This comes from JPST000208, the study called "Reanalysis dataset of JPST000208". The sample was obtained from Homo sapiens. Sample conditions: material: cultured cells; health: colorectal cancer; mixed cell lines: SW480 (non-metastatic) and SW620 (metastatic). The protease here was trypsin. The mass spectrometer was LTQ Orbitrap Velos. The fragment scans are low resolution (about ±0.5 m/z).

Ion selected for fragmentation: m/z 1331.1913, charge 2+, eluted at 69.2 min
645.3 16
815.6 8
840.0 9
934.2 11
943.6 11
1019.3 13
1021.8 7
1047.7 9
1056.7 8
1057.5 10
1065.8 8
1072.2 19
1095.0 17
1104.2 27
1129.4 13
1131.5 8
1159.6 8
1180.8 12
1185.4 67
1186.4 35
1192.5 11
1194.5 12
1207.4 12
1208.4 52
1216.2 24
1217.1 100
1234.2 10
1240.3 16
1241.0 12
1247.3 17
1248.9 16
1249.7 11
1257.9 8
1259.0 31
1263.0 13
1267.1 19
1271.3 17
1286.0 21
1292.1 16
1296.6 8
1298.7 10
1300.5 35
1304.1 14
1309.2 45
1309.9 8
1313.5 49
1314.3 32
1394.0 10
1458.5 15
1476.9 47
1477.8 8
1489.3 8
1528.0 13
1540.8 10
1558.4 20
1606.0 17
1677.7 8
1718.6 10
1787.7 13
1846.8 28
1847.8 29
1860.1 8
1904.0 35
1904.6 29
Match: TKPESSKGC(cam)ESAVDELKGILGTLNK
P(correct): 0.99
Lower-ranked matches: none found
PTMs: carbamidomethylation on C9
Monoisotopic mass: 2660.3691 Da
Bond coverage: 8 of 24
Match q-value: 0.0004
Source protein: Shootin-1 (SHTN1, A0MZ66)
Taxon: Homo sapiens
Observed mass: 2660.368 Da
Stretches of unproven order: T1-K2, P3-K7, G8-V13, G18-I19, L20-K25
What each peak is:
  645.3 y6
  815.6 y8
  943.6 y9
  1056.7 y10
  1185.4 y11
  1186.4 y11 isotope
  1217.1 y23++
  1300.5 y12
  1458.5 b14-H2O
  1476.9 b14
  1477.8 b14 isotope
  1540.8 y15-NH3
  1718.6 b16
  1846.8 b17 or y17
  1904.0 y18